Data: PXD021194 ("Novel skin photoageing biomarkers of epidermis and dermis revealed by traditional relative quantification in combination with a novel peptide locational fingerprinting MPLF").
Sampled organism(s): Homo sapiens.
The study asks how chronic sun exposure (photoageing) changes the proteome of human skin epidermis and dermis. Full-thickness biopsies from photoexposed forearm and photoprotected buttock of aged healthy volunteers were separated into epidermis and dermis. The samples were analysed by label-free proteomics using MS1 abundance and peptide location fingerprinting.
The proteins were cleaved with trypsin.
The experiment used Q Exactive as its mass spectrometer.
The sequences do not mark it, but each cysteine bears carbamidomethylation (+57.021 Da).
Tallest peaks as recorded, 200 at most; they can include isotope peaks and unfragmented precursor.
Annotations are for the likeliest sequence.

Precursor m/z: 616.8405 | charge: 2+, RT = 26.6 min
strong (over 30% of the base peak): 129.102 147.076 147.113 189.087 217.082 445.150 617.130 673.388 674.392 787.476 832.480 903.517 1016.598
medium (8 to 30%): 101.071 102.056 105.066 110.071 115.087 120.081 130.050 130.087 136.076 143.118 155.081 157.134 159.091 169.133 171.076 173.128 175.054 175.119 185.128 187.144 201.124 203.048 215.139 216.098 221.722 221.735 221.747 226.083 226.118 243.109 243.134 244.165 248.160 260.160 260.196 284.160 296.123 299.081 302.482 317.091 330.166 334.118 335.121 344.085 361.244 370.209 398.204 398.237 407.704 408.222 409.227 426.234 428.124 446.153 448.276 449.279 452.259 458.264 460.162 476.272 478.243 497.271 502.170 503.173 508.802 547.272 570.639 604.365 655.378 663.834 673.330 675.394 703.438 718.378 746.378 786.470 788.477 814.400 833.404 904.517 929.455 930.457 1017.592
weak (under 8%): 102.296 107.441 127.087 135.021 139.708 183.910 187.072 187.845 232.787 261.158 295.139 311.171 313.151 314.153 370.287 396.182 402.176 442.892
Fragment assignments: 102.056 [Imm-E], 129.102 [y1-H2O], 130.087 [y1-NH3], 147.113 [y1], 189.087 [a2], 217.082 [b2], 260.196 [y2], 330.166 [b3], 361.244 [y3], 452.259 [y8++], 458.264 [y4-H2O], 476.272 [y4], 478.243 [b9-H2O++], 508.802 [y9++], 604.365 [y5], 703.438 [y6], 832.480 [y7], 903.517 [y8], 904.517 [y8 isotope], 1016.598 [y9], 1017.592 [y9 isotope]
Proposed peptides:
1) SELAEVKDTLK (secure, 99%)
Calculated mass: 1231.6660 Da | Precursor mass error: +0.4 ppm | Intensity explained: 28% | Cleavages seen: 9 of 10 | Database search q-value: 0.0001 | Organism: Homo sapiens | Measured neutral mass: 1231.666 Da | Stretches of unproven order: S1-E2